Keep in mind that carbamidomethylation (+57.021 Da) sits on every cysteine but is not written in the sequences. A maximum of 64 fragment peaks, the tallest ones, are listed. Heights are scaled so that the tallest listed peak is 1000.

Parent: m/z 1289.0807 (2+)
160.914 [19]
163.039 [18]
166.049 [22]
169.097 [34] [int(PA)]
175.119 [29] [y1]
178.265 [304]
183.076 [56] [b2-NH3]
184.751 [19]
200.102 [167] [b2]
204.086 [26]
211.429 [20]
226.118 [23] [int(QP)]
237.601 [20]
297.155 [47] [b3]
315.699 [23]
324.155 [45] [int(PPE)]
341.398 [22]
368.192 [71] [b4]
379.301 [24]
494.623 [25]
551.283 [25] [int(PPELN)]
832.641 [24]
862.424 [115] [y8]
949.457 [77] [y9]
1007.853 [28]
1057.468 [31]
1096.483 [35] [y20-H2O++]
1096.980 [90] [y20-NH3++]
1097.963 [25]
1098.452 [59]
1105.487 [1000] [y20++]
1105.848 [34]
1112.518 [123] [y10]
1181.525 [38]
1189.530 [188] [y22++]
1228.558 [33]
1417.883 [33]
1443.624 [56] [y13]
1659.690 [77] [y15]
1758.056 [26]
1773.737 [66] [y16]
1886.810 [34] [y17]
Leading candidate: AQPAPPELNSESEDYSPSSSETVR 0.90
Mods: none | Molecular formula: C107H165N29O45 | Error: -1.8 ppm | Explained intensity: 73% | Backbone bonds with an ion: 11 of 23 | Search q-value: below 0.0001 | Protein: Serine/threonine-protein kinase DCLK1 (DCLK1, A0A2I3MD97) | Measured neutral mass: 2576.147 Da | Order not fixed by the main ion series: A1-Q2, P5-E7, S10-E11, S12-D14, P17-V23

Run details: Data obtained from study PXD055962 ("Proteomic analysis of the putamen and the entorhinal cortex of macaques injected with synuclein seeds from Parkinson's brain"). Conditions of this sample: organism: Papio (baboon). Proteins were proteolysed with trypsin. Instrument: Orbitrap Fusion Lumos, HCD.